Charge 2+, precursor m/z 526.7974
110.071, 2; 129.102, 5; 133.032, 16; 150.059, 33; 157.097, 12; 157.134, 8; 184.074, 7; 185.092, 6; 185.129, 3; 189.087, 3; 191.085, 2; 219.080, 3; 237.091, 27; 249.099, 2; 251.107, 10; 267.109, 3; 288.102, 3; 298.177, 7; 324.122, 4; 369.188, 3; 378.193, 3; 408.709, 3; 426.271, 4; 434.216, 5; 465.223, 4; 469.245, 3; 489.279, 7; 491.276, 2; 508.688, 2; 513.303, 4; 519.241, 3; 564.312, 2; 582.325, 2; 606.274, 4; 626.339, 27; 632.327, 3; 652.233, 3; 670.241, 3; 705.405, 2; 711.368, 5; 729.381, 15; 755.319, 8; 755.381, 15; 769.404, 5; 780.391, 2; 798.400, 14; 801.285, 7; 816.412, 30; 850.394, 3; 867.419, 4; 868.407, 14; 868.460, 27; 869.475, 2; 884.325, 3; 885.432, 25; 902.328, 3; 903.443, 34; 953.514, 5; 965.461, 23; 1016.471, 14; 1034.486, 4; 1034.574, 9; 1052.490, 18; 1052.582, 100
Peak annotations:
- precursor+, 1052.582
- y7+, 868.460
- y5+, 626.339
- y6+, 755.381
- a2+, 157.134
- y4+, 489.279
- y6-H2O++, 369.188
- y6++, 378.193
- b2+, 185.129
- y8++, 491.276
- immonium H, 110.071
- b5+, 564.312
First choice: AIIEHTNRV
Posterior probability: 99%
Other candidates: nothing close
Elemental formula: C45H77N15O14 | Theoretical neutral mass: 1051.5774 Da | Mass error: +2.7 ppm | Explained intensity: 31% | Cleavages seen: 5 of 8 | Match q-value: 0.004 | Source protein: Glutamine--fructose-6-phosphate aminotransferase [isomerizing] 2 (GFPT2, O94808) | Observed mass: 1051.580 Da | Residues whose order the peaks leave open: T6-V9
Probably co-isolated: SPLKSSESSM (2+), giving y1+ 150.059, b2+ 185.092, y2+ 237.091, b3+ 298.177, y3+ 324.122, b4+ 426.271, b5+ 513.303, b7+ 729.381, y7+ 755.319, b8+ 816.412, y8+ 868.407, b9+ 903.443, y9+ 965.461

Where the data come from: Organism(s): Homo sapiens. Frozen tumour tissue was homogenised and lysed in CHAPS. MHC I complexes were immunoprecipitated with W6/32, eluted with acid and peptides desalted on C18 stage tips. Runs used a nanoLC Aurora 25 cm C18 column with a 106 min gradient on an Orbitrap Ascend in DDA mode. The sample: material: primary tumor tissue (colon); clinical group: colorectal adenocarcinoma; extract: HLA class I peptides (W6/32 immunoprecipitation). These peptides were analyzed without prior protease digestion. For these measurements the instrument was Orbitrap Ascend.